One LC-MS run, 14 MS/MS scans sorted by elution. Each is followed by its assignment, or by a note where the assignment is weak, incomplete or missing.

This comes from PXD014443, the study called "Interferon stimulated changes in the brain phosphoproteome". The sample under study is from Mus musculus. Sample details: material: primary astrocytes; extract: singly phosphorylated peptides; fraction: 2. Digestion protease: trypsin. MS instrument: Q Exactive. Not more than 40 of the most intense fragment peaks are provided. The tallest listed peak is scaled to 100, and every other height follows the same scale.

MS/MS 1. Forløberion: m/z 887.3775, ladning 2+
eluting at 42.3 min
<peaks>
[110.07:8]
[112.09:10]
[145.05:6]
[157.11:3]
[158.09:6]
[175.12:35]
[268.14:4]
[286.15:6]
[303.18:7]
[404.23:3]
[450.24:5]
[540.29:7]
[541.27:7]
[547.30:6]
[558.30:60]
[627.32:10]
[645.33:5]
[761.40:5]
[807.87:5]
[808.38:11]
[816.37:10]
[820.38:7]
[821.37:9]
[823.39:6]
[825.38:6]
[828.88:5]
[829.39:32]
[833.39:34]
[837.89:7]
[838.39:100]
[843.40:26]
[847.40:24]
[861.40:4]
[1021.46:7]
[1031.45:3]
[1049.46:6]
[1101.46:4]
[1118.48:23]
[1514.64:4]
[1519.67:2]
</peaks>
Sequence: (itraq4)-SSGGREDSES(ph)PGTQR [90%]
Explained intensity: 69%
Taxon: Mus musculus
Peaks accounted for: y1 = 175.12, y2 = 303.18, y3 = 404.23, y5 = 558.30, b7 = 833.39, b9 = 1049.46, y1-H2O = 157.11, y1-NH3 = 158.09, y2-NH3 = 286.15, y5-H2O = 540.29, y5-NH3 = 541.27, y6-H3PO4 = 627.32, y8-H3PO4 = 843.40, b7-NH3 = 816.37, b9-H2O = 1031.45, b10-H3PO4 = 1118.48, a9 = 1021.46, prec-H3PO4++ = 838.39, imm R-NH3 = 112.09

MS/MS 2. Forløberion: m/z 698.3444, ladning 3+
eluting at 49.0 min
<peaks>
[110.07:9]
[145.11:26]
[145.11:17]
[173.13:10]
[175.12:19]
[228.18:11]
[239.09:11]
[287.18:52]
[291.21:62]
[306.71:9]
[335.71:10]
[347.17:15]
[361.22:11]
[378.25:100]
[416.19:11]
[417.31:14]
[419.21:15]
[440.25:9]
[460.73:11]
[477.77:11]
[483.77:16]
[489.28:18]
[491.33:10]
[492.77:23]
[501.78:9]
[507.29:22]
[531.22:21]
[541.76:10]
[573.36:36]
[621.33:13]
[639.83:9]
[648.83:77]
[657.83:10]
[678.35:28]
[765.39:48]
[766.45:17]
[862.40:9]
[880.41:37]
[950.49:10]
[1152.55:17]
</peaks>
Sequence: (itraq4)-K(itraq4)SS(ph)PSTGSLDSGNESK(itraq4) [90%]; or (itraq4)-K(itraq4)S(ph)SPSTGSLDSGNESK(itraq4) [10%]
Localization is not certain.
Explained intensity: 58%
Taxon: Mus musculus
Peaks accounted for, taking the likeliest candidate: y1 = 291.21, y2 = 378.25, y3 = 507.29, y4 = 621.33, y5 = 678.35, y6 = 765.39, y7 = 880.41, b1 = 417.31, y3-H2O = 489.28, y7-H2O = 862.40, b3-H3PO4 = 573.36, b3-H3PO4++ = 287.18, b4-H3PO4++ = 335.71, b5-H2O++ = 419.21, b8-H3PO4++ = 501.78, b8-H2O++ = 541.76, intact tag = 145.11

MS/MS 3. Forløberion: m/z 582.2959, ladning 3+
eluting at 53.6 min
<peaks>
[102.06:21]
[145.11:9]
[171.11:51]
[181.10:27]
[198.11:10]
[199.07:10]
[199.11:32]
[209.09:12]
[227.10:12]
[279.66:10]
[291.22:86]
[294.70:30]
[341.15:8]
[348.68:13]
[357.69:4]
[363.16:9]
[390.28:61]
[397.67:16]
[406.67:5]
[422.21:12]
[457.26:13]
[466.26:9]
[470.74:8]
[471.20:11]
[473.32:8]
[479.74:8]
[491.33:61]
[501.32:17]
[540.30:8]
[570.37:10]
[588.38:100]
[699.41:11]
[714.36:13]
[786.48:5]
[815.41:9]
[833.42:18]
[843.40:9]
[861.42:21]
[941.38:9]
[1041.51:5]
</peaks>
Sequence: (itraq4)-RSS(ph)TSSEPTPTVK(itraq4) [45%]; or (itraq4)-RS(ph)STSSEPTPTVK(itraq4) [25%]; or (itraq4)-RSST(ph)SSEPTPTVK(itraq4) [20%]
Localization is not certain.
Taxon: Mus musculus
Peaks accounted for, taking the likeliest candidate: y1 = 291.22, y2 = 390.28, y3 = 491.33, y4 = 588.38, y4++ = 294.70, y6 = 786.48, y3-H2O = 473.32, y4-H2O = 570.37, b3-H3PO4 = 457.26, b4-H3PO4++ = 279.66, b5-H2O++ = 363.16, b6-H2O++ = 406.67, b7-H3PO4 = 861.42, b7-H2O = 941.38, b7-H2O++ = 471.20, b8-H3PO4++ = 479.74, int PT-CO = 171.11, int PT-H2O = 181.10, int PT = 199.11, int EP-H2O = 209.09, int EP = 227.10, imm E = 102.06, intact tag = 145.11

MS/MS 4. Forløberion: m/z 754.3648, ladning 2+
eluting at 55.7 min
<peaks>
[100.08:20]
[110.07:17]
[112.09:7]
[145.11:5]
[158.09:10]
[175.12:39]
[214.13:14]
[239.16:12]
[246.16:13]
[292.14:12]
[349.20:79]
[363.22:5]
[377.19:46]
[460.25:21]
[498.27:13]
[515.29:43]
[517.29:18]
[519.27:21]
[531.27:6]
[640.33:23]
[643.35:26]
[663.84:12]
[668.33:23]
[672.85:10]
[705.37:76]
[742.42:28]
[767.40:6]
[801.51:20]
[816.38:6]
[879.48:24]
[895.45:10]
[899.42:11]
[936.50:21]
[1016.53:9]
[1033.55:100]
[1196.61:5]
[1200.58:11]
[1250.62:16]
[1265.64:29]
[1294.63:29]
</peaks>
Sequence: (itraq4)-S(ph)YPGHVQPATAR [99%]
Explained intensity: 63%
Taxon: Mus musculus
Peaks accounted for: y1 = 175.12, y2 = 246.16, y5 = 515.29, y6 = 643.35, y7 = 742.42, y8 = 879.48, y9 = 936.50, y10 = 1033.55, y11 = 1196.61, y1-NH3 = 158.09, y5-NH3 = 498.27, y10-NH3 = 1016.53, b2-H3PO4 = 377.19, b4-H3PO4 = 531.27, b5-H3PO4 = 668.33, b6-H3PO4 = 767.40, b7-H3PO4 = 895.45, prec-H3PO4++ = 705.37, int PGH = 292.14, int PGHVQ = 519.27, imm H = 110.07, imm R-NH3 = 112.09, intact tag = 145.11

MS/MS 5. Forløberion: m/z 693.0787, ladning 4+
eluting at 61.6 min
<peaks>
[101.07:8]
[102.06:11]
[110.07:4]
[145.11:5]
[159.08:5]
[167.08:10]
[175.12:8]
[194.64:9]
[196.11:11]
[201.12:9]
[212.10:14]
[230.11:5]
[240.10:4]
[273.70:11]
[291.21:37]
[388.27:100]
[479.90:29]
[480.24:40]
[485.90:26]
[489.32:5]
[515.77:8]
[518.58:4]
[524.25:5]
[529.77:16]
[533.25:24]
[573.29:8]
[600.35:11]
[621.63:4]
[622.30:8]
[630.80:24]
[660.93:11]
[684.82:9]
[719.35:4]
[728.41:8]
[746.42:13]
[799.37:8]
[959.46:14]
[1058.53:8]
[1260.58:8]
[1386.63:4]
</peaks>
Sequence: (itraq4)-ANRTEENVSDGS(ph)PNAGTVEQTPK(itraq4) [90%]
Explained intensity: 67%
Taxon: Mus musculus
Peaks accounted for: y1 = 291.21, y2 = 388.27, y2++ = 194.64, y3 = 489.32, y5 = 746.42, b7 = 959.46, b7++ = 480.24, b8 = 1058.53, b8++ = 529.77, b9++ = 573.29, b10 = 1260.58, b10++ = 630.80, y4-NH3 = 600.35, y5-H2O = 728.41, b12-H3PO4 = 1386.63, b14-H3PO4++ = 799.37, int GT = 159.08, int TV = 201.12, int PN = 212.10, int QT = 230.11, imm Q = 101.07, imm E = 102.06, intact tag = 145.11

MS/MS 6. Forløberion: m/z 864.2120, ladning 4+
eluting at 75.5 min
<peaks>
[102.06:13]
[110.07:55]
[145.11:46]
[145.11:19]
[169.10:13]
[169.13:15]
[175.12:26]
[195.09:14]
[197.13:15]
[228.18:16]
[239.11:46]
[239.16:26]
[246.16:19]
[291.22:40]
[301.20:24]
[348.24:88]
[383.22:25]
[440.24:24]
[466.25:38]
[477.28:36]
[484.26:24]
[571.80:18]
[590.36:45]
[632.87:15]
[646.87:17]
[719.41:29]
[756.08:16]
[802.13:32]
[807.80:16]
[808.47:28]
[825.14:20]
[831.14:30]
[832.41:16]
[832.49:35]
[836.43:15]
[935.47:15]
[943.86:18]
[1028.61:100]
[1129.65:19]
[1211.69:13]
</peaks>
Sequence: (itraq4)-THTPS(ph)PTSPK(itraq4)SNSPQK(itraq4)HTPVLELEGK(itraq4) [50%]; or (itraq4)-THTPSPTS(ph)PK(itraq4)SNSPQK(itraq4)HTPVLELEGK(itraq4) [20%]; or (itraq4)-THTPSPTSPK(itraq4)SNS(ph)PQK(itraq4)HTPVLELEGK(itraq4) [10%]
Localization is not certain.
Peaks accounted for, taking the likeliest candidate: y1 = 291.22, y2 = 348.24, y3 = 477.28, y4 = 590.36, y5 = 719.41, y6 = 832.49, y8 = 1028.61, y9 = 1129.65, y18+++ = 807.80, b1 = 246.16, b2 = 383.22, b3 = 484.26, b3-H2O = 466.25, b8-H3PO4 = 935.47, int PV-CO = 169.13, int PV = 197.13, int HT = 239.11, imm E = 102.06, imm H = 110.07, intact tag = 145.11

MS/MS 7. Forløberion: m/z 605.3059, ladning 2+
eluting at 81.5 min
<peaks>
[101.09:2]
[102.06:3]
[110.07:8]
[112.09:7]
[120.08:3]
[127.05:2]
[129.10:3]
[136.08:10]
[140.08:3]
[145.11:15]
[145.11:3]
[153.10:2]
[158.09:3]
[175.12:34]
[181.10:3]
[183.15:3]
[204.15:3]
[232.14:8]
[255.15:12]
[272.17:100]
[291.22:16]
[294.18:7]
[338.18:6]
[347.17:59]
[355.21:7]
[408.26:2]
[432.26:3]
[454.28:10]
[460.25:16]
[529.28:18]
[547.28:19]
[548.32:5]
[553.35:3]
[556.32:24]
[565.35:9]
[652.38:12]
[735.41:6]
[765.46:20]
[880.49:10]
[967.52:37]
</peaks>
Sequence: (itraq4)-SDISPLT(ph)PR [99%]
Explained intensity: 73%
Taxon: Mus musculus
Peaks accounted for: y1 = 175.12, y2 = 272.17, b1 = 232.14, b2 = 347.17, b3 = 460.25, b4 = 547.28, y1-NH3 = 158.09, y2-NH3 = 255.15, y3-H3PO4 = 355.21, y5-H3PO4 = 565.35, y6-H3PO4 = 652.38, y7-H3PO4 = 765.46, y8-H3PO4 = 880.49, b4-H2O = 529.28, a1 = 204.15, a3 = 432.26, prec-H3PO4++ = 556.32, imm R-NH3 = 112.09, intact tag = 145.11

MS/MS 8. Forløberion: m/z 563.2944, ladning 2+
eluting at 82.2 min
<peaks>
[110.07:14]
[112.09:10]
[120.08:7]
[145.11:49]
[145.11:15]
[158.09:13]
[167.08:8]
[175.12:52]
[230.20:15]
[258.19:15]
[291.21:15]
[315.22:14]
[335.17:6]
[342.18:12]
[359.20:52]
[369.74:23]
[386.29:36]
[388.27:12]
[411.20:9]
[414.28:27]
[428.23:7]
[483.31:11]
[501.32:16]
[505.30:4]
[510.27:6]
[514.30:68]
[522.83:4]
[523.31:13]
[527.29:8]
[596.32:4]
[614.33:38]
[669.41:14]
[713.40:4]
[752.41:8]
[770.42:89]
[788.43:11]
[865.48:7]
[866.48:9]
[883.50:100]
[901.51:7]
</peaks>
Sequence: (itraq4)-LGVSVS(ph)PSR [99%]
Explained intensity: 66%
Taxon: Mus musculus
Peaks accounted for: y1 = 175.12, y3 = 359.20, b1 = 258.19, b2 = 315.22, b3 = 414.28, b4 = 501.32, y1-NH3 = 158.09, y3-NH3 = 342.18, y4-H3PO4 = 428.23, y5-H3PO4 = 527.29, y6-H3PO4 = 614.33, y7-H3PO4 = 713.40, y8-H3PO4 = 770.42, b4-H2O = 483.31, b6-H3PO4 = 669.41, a1 = 230.20, a3 = 386.29, prec-H3PO4++ = 514.30, imm R-NH3 = 112.09, intact tag = 145.11

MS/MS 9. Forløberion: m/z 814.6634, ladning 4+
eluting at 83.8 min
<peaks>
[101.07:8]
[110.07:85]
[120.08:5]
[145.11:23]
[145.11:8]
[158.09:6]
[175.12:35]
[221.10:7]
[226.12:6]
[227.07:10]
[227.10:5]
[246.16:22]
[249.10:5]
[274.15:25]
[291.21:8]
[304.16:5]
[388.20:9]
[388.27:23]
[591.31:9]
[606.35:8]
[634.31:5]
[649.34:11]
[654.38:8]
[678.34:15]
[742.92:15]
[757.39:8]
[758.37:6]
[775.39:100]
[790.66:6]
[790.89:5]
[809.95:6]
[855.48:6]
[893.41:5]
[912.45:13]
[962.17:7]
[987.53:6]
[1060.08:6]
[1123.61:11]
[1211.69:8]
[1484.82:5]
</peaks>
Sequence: (itraq4)-EPTIK(itraq4)EVQRDPQLS(ph)PEQHPSSLSER [90%]
Explained intensity: 74%
Taxon: Mus musculus
Peaks accounted for: y1 = 175.12, y2 = 304.16, y5 = 591.31, y6 = 678.34, y7 = 775.39, y7++ = 388.20, y8 = 912.45, b1 = 274.15, b10 = 1484.82, b10++ = 742.92, b12++ = 855.48, y1-NH3 = 158.09, y7-H2O = 757.39, y7-NH3 = 758.37, b17-H3PO4++ = 1123.61, a1 = 246.16, int PQ = 226.12, int PE = 227.10, imm Q = 101.07, imm H = 110.07, intact tag = 145.11

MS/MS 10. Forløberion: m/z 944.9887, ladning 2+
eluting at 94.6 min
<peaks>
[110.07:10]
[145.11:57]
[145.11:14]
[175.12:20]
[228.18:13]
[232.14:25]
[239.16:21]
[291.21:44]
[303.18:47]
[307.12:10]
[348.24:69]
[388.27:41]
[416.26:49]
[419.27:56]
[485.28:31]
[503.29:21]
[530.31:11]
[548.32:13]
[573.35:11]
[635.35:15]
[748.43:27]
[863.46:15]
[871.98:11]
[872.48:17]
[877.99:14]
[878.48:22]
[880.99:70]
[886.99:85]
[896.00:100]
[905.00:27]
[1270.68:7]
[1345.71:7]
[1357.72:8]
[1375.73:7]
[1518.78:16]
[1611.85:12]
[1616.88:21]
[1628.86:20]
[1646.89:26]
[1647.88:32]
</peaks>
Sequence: (itraq4)-SALSS(ph)SLRDLSEAGK(itraq4) [65%]; or (itraq4)-SALSSS(ph)LRDLSEAGK(itraq4) [35%]
Localization is not certain.
Taxon: Mus musculus
Peaks accounted for, taking the likeliest candidate: y1 = 291.21, y2 = 348.24, y3 = 419.27, y4 = 548.32, y5 = 635.35, y6 = 748.43, y7 = 863.46, b1 = 232.14, b2 = 303.18, b3 = 416.26, b4 = 503.29, y4-H2O = 530.31, y12-H3PO4 = 1375.73, b4-H2O = 485.28, a3 = 388.27, prec-H3PO4++ = 896.00, intact tag = 145.11

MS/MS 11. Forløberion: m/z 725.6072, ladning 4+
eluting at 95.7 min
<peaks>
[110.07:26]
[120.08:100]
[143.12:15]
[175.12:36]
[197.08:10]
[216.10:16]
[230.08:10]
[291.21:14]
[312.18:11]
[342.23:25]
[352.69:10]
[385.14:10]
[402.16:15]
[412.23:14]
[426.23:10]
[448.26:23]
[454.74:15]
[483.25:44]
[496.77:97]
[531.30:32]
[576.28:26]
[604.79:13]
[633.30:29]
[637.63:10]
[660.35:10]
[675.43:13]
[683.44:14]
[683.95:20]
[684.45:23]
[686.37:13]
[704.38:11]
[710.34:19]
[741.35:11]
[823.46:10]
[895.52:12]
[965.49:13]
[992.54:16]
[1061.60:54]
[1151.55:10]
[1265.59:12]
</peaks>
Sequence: (itraq4)-RQSSTFGGADGGFSAGIPS(ph)PDK(itraq4)VHR [99%]
Explained intensity: 66%
Taxon: Mus musculus
Peaks accounted for: y1 = 175.12, y2 = 312.18, y4 = 683.44, y4++ = 342.23, y6 = 895.52, y6++ = 448.26, b5 = 704.38, b5++ = 352.69, b6++ = 426.23, b7++ = 454.74, b8 = 965.49, b8++ = 483.25, b10 = 1151.55, b10++ = 576.28, b11++ = 604.79, b12 = 1265.59, b12++ = 633.30, y8-H3PO4 = 1061.60, y8-H3PO4++ = 531.30, b5-H2O = 686.37, b14-H2O++ = 741.35, int QS = 216.10, int DGG = 230.08, imm H = 110.07, imm F = 120.08

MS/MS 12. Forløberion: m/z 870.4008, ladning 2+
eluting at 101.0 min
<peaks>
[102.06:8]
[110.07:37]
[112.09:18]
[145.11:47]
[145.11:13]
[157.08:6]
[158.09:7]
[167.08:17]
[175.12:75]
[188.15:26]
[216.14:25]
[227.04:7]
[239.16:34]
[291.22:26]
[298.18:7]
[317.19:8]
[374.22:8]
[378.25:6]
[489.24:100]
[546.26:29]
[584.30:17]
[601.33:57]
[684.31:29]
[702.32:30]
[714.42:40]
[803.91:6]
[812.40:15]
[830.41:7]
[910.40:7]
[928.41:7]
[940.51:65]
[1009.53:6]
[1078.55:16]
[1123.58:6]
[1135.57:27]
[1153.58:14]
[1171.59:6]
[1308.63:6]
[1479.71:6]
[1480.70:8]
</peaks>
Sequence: (itraq4)-ATGDGSS(ph)PELPSLER [90%]; or (itraq4)-ATGDGS(ph)SPELPSLER [5%]
Localization is not certain.
Explained intensity: 67%
Peaks accounted for, taking the likeliest candidate: y1 = 175.12, y5 = 601.33, y6 = 714.42, y8 = 940.51, b1 = 216.14, b2 = 317.19, b3 = 374.22, b4 = 489.24, b5 = 546.26, y1-NH3 = 158.09, y5-NH3 = 584.30, y9-H3PO4 = 1009.53, y11-H3PO4 = 1153.58, b7-H3PO4 = 702.32, b9-H3PO4 = 928.41, a1 = 188.15, int LPS = 298.18, imm E = 102.06, imm R-NH3 = 112.09, intact tag = 145.11

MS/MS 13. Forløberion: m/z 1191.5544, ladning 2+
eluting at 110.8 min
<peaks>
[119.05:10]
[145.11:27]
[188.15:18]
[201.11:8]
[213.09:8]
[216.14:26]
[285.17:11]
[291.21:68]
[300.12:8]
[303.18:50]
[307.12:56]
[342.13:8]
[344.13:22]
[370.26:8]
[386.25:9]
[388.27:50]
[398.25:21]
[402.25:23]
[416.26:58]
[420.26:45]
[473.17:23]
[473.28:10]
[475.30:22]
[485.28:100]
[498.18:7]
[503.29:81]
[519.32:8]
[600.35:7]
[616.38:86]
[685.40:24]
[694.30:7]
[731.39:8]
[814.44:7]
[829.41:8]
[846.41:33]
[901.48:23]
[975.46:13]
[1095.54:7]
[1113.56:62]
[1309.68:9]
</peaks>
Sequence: (itraq4)-ASLSPMDEPVPDSES(ph)PVEK(itraq4) [98%]
Explained intensity: 88%
Taxon: Mus musculus
Peaks accounted for: y1 = 291.21, y2 = 420.26, y3 = 519.32, y4 = 616.38, b1 = 216.14, b2 = 303.18, b3 = 416.26, b4 = 503.29, b5 = 600.35, b6 = 731.39, b7 = 846.41, b8 = 975.46, y2-H2O = 402.25, y5-H3PO4 = 685.40, y6-H3PO4 = 814.44, y7-H3PO4 = 901.48, y9-H3PO4 = 1113.56, y11-H3PO4 = 1309.68, b2-H2O = 285.17, b3-H2O = 398.25, b4-H2O = 485.28, a1 = 188.15, a3 = 388.27, a4 = 475.30, int PD = 213.09, int PDS = 300.12, int DEP = 342.13, int PMD = 344.13, int PMDE = 473.17, intact tag = 145.11

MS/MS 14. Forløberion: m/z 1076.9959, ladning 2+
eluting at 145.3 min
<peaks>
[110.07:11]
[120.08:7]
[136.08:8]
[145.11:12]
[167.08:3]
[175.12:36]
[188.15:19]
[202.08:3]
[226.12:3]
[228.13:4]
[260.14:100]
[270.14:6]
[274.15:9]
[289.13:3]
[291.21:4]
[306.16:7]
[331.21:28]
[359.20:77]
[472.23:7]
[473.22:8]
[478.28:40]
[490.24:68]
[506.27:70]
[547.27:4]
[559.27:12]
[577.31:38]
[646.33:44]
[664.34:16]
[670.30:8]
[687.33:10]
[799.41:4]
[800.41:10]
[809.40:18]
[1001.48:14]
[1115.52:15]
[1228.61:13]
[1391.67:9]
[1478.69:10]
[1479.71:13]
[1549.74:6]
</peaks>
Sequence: (itraq4)-DVFASYLNSNIQS(ph)PSMR [99%]
Explained intensity: 90%
Taxon: Mus musculus
Peaks accounted for: y1 = 175.12, y2 = 306.16, y4 = 490.24, b1 = 260.14, b2 = 359.20, b3 = 506.27, b4 = 577.31, b5 = 664.34, y2-NH3 = 289.13, y4-H2O = 472.23, y4-NH3 = 473.22, y5-H3PO4 = 559.27, y6-H3PO4 = 687.33, y7-H3PO4 = 800.41, y9-H3PO4 = 1001.48, y10-H3PO4 = 1115.52, y11-H3PO4 = 1228.61, y12-H3PO4 = 1391.67, y14-H3PO4 = 1549.74, b5-H2O = 646.33, b6-H2O = 809.40, b12-NH3 = 1479.71, a2 = 331.21, a3 = 478.28, int NS = 202.08, int LN = 228.13, imm F = 120.08, imm Y = 136.08, intact tag = 145.11